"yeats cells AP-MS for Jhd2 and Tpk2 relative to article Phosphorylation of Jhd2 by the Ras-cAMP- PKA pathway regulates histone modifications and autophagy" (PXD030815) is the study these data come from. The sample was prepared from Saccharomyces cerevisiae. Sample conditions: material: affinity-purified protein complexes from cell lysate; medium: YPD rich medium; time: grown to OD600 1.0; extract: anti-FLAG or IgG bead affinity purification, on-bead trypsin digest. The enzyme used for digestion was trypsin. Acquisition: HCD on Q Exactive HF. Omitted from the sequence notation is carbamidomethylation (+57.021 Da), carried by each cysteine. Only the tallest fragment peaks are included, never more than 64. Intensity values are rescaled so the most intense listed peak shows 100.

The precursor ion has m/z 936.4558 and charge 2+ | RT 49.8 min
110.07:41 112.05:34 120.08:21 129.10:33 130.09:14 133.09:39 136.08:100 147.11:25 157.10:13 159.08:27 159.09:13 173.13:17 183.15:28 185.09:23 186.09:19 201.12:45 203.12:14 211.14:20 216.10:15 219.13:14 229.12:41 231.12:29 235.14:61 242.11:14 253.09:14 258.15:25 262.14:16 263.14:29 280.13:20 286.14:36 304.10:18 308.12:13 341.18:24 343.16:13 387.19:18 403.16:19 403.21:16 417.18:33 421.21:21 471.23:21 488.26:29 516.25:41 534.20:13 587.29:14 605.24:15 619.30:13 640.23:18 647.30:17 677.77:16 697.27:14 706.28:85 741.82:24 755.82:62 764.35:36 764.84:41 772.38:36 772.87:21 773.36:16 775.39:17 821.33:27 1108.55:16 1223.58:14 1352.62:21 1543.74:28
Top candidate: YVTGVEDGYIQELEEK (confidence 85%)
Mods: none
Elemental formula: C83H126N18O31
Theoretical neutral mass: 1870.8836 Da
Precursor mass error: +7.2 ppm
Intensity explained: 28%
From protein: Amidophosphoribosyltransferase (ADE4, P04046)
Cleavage: one end was not made by the enzyme
Interpreted peaks: 136.08 = Imm-Y, 235.14 = a2, 286.14 = GVE internal, 764.35 = b7, 129.10 = y1-18, 263.14 = b2, 258.15 = y2-18, 147.11 = y1, 421.21 = b4, 1352.62 = y11, 387.19 = y3-18, 775.39 = y6, 1108.55 = y9, 130.09 = y1-17, 1223.58 = y10